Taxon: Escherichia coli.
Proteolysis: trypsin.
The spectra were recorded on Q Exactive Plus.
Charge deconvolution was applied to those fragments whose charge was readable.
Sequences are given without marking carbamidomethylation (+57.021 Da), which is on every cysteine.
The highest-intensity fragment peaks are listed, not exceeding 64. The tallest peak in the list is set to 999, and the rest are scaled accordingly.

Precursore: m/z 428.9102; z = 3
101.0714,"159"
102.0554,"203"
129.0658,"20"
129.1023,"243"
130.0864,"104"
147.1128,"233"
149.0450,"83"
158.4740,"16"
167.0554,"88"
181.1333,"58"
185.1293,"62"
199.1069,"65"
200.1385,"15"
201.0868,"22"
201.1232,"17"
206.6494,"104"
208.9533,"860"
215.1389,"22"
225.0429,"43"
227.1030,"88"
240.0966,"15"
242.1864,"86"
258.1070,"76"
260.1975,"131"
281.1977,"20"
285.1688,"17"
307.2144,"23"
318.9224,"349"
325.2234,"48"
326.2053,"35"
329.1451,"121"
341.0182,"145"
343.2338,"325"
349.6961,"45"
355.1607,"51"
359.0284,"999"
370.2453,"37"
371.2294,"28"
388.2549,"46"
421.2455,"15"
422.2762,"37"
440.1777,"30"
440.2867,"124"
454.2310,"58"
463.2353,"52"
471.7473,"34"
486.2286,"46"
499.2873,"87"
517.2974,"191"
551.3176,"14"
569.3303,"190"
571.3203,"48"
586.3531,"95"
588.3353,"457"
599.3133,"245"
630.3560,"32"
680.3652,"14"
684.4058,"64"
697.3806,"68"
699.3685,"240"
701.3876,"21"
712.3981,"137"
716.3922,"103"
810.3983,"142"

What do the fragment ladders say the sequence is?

At charge 3+, a precursor m/z of 428.9102 gives a neutral mass of 1283.709 Da.

y series, C-terminal residue first, counted from water plus a proton (19.018):
y1 147.1128: +128.0950 = K
y2 260.1975: +113.0847 = L/I
y3 388.2549: +128.0574 = Q
y4 517.2974: +129.0425 = E
y5 588.3353: +71.0379 = A
y6 716.3922: +128.0569 = Q
Difference between MH+ and the last y ion: 568.32 = a gap (residues unknown)

b series from the N-terminal end, starting value H+ (1.007):
b2 242.1864: +241.1791 = a mass that would fit K + L/I
b3 343.2338: +101.0474 = T
b4 440.2867: +97.0529 = P
b5 569.3303: +129.0436 = E
b6 697.3806: +128.0503 = Q

The steps fix <gap 241.1791>TPEQAEQLK, where a mass stands for residues that they leave open. L = Leu or Ile.

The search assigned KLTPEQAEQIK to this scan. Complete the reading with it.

241.1791: KL, 241.179 by calculation
Peptide mass: 1283.709 Da (calculated).

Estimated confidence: firm
What each peak is:
- 147.1128: y1
- 260.1975: y2
- 388.2549: y3
- 517.2974: y4
- 588.3353: y5
- 716.3922: y6
- 471.7473: y8²⁺
- 242.1864: b2
- 343.2338: b3
- 440.2867: b4
- 569.3303: b5
- 285.1688: b5²⁺
- 697.3806: b6
- 129.1023: y1-H2O
- 130.0864: y1-NH3
- 370.2453: y3-H2O
- 371.2294: y3-NH3
- 499.2873: y4-H2O
- 699.3685: y6-NH3
- 349.6961: y6-H2O²⁺
- 463.2353: y8-NH3²⁺
- 325.2234: b3-H2O
- 326.2053: b3-NH3
- 422.2762: b4-H2O
- 551.3176: b5-H2O
- 680.3652: b6-NH3
- 329.1451: internal-EQA
- 355.1607: internal-PEQ
- 101.0714: immonium Q
- 102.0554: immonium E